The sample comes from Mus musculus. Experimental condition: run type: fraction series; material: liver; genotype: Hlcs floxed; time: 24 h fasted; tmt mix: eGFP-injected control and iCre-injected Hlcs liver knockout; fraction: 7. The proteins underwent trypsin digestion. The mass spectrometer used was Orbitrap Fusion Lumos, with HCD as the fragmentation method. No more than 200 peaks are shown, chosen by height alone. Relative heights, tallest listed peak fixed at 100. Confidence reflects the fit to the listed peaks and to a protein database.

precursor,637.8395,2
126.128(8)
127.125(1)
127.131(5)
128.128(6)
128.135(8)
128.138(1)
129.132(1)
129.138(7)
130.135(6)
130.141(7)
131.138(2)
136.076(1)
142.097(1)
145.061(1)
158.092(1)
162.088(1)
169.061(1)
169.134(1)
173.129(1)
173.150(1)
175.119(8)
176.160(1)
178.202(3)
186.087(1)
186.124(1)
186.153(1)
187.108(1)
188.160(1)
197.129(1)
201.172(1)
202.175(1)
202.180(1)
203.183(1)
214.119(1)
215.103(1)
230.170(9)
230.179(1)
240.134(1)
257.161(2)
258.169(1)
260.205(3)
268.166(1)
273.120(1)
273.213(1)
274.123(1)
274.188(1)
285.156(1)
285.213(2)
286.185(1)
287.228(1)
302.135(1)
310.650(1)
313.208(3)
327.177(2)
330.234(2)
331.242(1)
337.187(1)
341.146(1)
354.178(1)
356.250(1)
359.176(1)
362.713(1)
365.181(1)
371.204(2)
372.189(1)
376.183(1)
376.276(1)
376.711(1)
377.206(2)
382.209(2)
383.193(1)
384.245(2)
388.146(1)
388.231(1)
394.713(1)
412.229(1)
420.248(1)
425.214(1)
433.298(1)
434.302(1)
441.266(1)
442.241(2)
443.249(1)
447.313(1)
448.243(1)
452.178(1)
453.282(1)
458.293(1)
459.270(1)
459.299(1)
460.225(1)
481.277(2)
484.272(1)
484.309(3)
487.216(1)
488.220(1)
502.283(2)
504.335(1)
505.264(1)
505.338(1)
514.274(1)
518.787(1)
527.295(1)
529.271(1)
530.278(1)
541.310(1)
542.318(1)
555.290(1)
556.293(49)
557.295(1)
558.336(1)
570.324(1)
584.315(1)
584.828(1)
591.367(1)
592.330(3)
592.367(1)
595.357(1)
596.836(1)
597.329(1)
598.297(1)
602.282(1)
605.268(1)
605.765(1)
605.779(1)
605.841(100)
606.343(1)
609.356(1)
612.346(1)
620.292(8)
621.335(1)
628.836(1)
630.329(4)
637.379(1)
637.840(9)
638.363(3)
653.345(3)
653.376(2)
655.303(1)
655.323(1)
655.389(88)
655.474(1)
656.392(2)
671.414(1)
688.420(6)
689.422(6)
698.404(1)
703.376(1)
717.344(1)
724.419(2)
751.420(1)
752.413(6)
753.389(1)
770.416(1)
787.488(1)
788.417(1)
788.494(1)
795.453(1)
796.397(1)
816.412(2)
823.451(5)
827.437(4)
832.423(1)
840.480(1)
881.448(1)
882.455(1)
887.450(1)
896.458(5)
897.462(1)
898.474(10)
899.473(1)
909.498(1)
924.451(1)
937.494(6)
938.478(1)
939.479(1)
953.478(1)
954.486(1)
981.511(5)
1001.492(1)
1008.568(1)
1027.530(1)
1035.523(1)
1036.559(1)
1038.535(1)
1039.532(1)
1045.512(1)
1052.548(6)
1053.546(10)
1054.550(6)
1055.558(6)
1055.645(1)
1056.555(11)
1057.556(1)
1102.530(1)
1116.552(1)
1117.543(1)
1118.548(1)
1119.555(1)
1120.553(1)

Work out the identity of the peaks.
[(126.128, "reporter"), (127.125, "reporter"), (127.131, "reporter"), (128.128, "reporter"), (128.135, "reporter"), (128.138, "reporter"), (129.132, "reporter"), (129.138, "reporter"), (130.135, "reporter"), (130.141, "reporter"), (131.138, "reporter"), (158.092, "y(1)-NH3"), (175.119, "y(1)"), (230.170, "intact tag"), (257.161, "y(2)-NH3"), (268.166, "internal PVA"), (274.188, "y(2)"), (285.156, "internal VAN"), (341.146, "internal AGDP"), (371.204, "y(3)-NH3"), (377.206, "b(1)"), (382.209, "internal PVAN"), (383.193, "internal DPVA"), (384.245, "b(2)-CH4SO"), (388.231, "y(3)"), (420.248, "a(2)"), (441.266, "b(3)-CH4SO"), (442.241, "y(4)-NH3"), (448.243, "b(2)"), (459.270, "y(4)"), (481.277, "internal PVANV"), (505.264, "b(3)"), (541.310, "y(5)-NH3"), (556.293, "b(4)-CH4SO"), (557.295, "b(4)-CH4SO 13C"), (558.336, "y(5)"), (602.282, "b(4)-H2O"), (605.841, "precursor-CH4SO++"), (606.343, "precursor-CH4SO++ 13C"), (620.292, "b(4)"), (628.836, "precursor-H2O++"), (637.840, "precursor++"), (653.345, "b(5)-CH4SO"), (655.389, "y(6)"), (656.392, "y(6) 13C"), (717.344, "b(5)"), (752.413, "b(6)-CH4SO"), (753.389, "y(7)-NH3"), (770.416, "y(7)"), (788.417, "a(6)"), (816.412, "b(6)"), (823.451, "b(7)-CH4SO"), (827.437, "y(8)"), (881.448, "y(9)-NH3"), (882.455, "y(9)-NH3 13C"), (887.450, "b(7)"), (898.474, "y(9)"), (899.473, "y(9) 13C"), (937.494, "b(8)-CH4SO"), (1001.492, "b(8)"), (1036.559, "b(9)-CH4SO")]

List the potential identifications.
[+229.1629]-M[+15.9949]AGDPVANVR
Probability: 99%
Next best: none

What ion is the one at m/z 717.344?
The ion b(5) gives the peak at m/z 717.344; it corresponds to the first 5 residues (MAGDP), charge 1+.